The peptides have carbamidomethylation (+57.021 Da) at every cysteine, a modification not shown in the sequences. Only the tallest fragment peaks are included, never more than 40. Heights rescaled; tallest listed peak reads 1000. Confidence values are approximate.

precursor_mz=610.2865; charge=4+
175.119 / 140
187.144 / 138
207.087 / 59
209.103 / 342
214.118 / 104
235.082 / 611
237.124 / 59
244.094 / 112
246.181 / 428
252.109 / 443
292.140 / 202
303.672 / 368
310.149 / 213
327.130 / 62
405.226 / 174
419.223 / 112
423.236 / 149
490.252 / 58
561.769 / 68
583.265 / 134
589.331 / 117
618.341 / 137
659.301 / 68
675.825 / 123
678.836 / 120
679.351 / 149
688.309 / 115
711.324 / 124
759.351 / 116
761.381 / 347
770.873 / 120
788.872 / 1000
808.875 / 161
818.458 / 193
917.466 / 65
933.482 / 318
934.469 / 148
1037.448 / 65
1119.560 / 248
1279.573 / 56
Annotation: 246.181: y2 | 209.103: b2 | 933.482: y8 | 1119.560: y9 | 310.149: b3 | 292.140: b5 2+ | 818.458: y7 | 405.226: b4-H2O | 423.236: b4 | 618.341: y5 | 583.265: b5 | 711.324: b6 | 1037.448: b9-H2O | 490.252: y4
Best match: AHTICQTDQTYWDSLKEDVK, 99%
Mods: only the fixed ones
Elemental formula: C105H160N28O37S
Precursor mass error: -2.1 ppm
Bonds covered: 11 of 19
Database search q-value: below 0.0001
From protein: UvrABC system protein C (uvrC, Q8CWX4)

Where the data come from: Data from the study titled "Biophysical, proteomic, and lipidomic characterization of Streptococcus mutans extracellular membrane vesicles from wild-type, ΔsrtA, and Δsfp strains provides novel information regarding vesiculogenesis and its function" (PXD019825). The sample comes from Streptococcus mutans serotype C. The sample: material: cytoplasmic membrane; medium: Terleckyj defined medium; genotype: wild type. Proteins were subjected to digestion with trypsin. MS/MS acquired on Q Exactive HF.